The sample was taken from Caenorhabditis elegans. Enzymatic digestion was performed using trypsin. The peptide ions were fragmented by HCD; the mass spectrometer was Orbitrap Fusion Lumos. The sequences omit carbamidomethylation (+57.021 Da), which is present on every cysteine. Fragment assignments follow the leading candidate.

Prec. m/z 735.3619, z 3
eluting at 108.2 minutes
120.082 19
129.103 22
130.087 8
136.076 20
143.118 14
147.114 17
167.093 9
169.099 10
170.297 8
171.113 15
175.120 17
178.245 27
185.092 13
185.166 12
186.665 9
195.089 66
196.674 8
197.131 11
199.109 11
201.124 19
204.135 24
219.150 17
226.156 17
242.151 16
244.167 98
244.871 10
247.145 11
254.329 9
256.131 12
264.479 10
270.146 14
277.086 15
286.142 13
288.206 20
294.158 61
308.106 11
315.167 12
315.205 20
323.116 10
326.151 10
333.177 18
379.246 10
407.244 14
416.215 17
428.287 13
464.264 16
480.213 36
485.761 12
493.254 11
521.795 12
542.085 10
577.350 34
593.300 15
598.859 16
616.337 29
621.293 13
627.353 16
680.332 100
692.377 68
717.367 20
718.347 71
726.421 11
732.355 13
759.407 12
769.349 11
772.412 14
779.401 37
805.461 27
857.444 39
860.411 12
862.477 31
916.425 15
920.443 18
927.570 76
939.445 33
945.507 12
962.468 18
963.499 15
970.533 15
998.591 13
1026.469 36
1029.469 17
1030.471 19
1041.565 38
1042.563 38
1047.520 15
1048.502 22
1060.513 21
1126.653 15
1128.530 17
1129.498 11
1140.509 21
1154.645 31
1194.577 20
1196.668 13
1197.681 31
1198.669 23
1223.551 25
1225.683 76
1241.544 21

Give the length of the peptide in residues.
21 residues long.

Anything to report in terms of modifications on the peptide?
Yes; oxidation on M18.

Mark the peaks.
y1 +K	147.11
y2 +G	204.14
y3 +E	333.18
y3++	167.09
y4 +M[Oxidation]	480.21
y5 +I	593.30
y6 +S	680.33
y7 +V	779.40
y9 +SC	1026.47
y10 +N	1140.51
b2 +GH	195.09
b3 +V	294.16
b4 +I	407.24
b5 +G	464.26
b6 +I	577.35
b7 +D	692.38
b8 +L	805.46
b9 +G	862.48
y1-H2O	129.10
y1-NH3	130.09
y3-H2O	315.17
y4-CH4SO	416.22
y6-CH4SO	616.34
y9-CH4SO	962.47
y11-H2O	1223.55
a4	379.25
internal-GID	286.14

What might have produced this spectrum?
GHVIGIDLGTTNSCVSIM[Oxidation]EGK (99%)

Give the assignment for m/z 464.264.
The ion at m/z 464.264 is b5, corresponding to the first 5 residues (GHVIG), charge 1+.